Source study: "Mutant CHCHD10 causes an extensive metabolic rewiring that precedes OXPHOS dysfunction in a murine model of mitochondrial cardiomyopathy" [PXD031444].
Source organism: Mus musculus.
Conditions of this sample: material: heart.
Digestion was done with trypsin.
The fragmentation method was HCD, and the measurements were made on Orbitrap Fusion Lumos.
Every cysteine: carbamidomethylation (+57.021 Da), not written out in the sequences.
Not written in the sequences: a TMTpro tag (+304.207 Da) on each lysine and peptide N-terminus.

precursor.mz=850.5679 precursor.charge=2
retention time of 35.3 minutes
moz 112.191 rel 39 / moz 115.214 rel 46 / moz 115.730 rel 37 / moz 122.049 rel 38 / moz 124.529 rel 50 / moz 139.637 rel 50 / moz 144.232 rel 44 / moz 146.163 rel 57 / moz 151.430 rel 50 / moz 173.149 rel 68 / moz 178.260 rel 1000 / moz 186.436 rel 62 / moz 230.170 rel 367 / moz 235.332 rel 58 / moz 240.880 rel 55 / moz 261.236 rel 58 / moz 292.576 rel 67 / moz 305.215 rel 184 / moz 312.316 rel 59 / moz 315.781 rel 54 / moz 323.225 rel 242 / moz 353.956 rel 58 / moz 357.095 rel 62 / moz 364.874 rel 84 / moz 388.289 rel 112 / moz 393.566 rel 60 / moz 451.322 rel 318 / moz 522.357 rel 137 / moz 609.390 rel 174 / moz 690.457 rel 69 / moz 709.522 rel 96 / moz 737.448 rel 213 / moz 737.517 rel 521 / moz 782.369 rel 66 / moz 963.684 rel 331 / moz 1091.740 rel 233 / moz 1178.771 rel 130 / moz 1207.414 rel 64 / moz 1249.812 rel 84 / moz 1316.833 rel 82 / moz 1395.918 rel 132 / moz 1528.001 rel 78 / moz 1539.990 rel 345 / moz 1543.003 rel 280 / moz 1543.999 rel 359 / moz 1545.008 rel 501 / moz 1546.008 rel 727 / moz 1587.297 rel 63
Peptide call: KIIQSAK
ID confidence: probable, 95%
Other candidates: none in contention
Mods: only the fixed ones; Formula: C59[13C]21H141N13[15N]6O19; Monoisotopic mass: 1699.1178 Da; Mass error: +2.0 ppm; Matched intensity: 30%; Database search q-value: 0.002; Precursor neutral mass: 1699.121 Da
Peak annotations:
moz 112.191 rel 39 id ? / moz 115.214 rel 46 id ? / moz 115.730 rel 37 id ? / moz 122.049 rel 38 id ? / moz 124.529 rel 50 id ? / moz 139.637 rel 50 id ? / moz 144.232 rel 44 id ? / moz 146.163 rel 57 id ? / moz 151.430 rel 50 id ? / moz 173.149 rel 68 id ? / moz 178.260 rel 1000 id ? / moz 186.436 rel 62 id ? / moz 230.170 rel 367 id ? / moz 235.332 rel 58 id ? / moz 240.880 rel 55 id ? / moz 261.236 rel 58 id ? / moz 292.576 rel 67 id ? / moz 305.215 rel 184 id cleaved tag / moz 312.316 rel 59 id ? / moz 315.781 rel 54 id ? / moz 323.225 rel 242 id ? / moz 353.956 rel 58 id ? / moz 357.095 rel 62 id ? / moz 364.874 rel 84 id ? / moz 388.289 rel 112 id ? / moz 393.566 rel 60 id ? / moz 451.322 rel 318 id y1 / moz 522.357 rel 137 id y2 / moz 609.390 rel 174 id y3 / moz 690.457 rel 69 id ? / moz 709.522 rel 96 id a1 / moz 737.448 rel 213 id y4 / moz 737.517 rel 521 id b1 / moz 782.369 rel 66 id ? / moz 963.684 rel 331 id b3 / moz 1091.740 rel 233 id b4 / moz 1178.771 rel 130 id b5 / moz 1207.414 rel 64 id ? / moz 1249.812 rel 84 id b6 / moz 1316.833 rel 82 id ? / moz 1395.918 rel 132 id ? / moz 1528.001 rel 78 id ? / moz 1539.990 rel 345 id ? / moz 1543.003 rel 280 id ? / moz 1543.999 rel 359 id ? / moz 1545.008 rel 501 id ? / moz 1546.008 rel 727 id ? / moz 1587.297 rel 63 id ?